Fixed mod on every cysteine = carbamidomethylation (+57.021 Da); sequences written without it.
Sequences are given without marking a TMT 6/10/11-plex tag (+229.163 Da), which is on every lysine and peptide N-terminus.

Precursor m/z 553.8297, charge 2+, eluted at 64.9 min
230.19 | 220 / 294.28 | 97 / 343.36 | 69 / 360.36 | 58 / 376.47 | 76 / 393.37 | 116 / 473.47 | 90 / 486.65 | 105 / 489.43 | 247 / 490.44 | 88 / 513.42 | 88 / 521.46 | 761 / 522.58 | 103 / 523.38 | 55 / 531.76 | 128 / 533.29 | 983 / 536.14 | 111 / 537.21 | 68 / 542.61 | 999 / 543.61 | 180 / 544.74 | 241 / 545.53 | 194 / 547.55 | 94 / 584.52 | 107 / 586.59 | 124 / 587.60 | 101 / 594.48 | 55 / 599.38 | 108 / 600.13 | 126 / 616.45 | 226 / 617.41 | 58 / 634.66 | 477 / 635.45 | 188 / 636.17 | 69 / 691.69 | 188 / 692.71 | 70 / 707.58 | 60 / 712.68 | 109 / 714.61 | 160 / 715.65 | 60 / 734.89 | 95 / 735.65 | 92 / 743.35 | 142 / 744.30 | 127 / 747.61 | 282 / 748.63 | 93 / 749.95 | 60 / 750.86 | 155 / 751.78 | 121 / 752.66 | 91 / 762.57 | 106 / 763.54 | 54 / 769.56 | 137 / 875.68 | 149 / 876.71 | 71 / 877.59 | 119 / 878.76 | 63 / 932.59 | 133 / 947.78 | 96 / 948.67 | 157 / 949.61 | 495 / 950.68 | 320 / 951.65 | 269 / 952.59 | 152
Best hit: YQLLQGR
Probability: 0.99
Modified residues: only the fixed ones; Elemental formula: C47[13C]4H84N13[15N]O13; Theoretical neutral mass: 1105.6447 Da; Mass error: +0.1 ppm; Explained intensity: 27%; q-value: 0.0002; Protein match: Isoleucine--tRNA ligase (ileS, Q5N1G1); Species: Synechococcus sp.; Residues whose order the peaks leave open: none
Explained peaks:
| m/z | ion |
|---|---|
| 521.46 | b2 |
| 634.66 | b3 |
| 747.61 | b4 |
| 616.45 | b3-H2O |
| 714.61 | y6 |
| 875.68 | b5 |
| 932.59 | b6 |
| 586.59 | y5 |
| 393.37 | b1 |
| 522.58 | b2 M+1 |
| 748.63 | b4 M+1 |
| 473.47 | y4 |
| 876.71 | b5 M+1 |
| 343.36 | y3-NH3 |
| 715.65 | y6 M+1 |
| 360.36 | y3 |

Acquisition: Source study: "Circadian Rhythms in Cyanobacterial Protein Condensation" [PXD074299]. Organism of origin: Synechococcus elongatus PCC 7942 = FACHB-805. Pellet and supernatant proteins chloroform-methanol extracted, trypsin digested, TMT labelled and fractionated; nano C18 Reprosil column, 180 min ACN gradient, Orbitrap Fusion Lumos DDA top20 HCD. The sample: strain: PCC 7942; time: dusk; extract: insoluble pellet fraction. Digestion: trypsin. The mass spectrometer used was Orbitrap Fusion Lumos, with CID as the fragmentation method. MS2 resolution: low (0.5 m/z tolerance).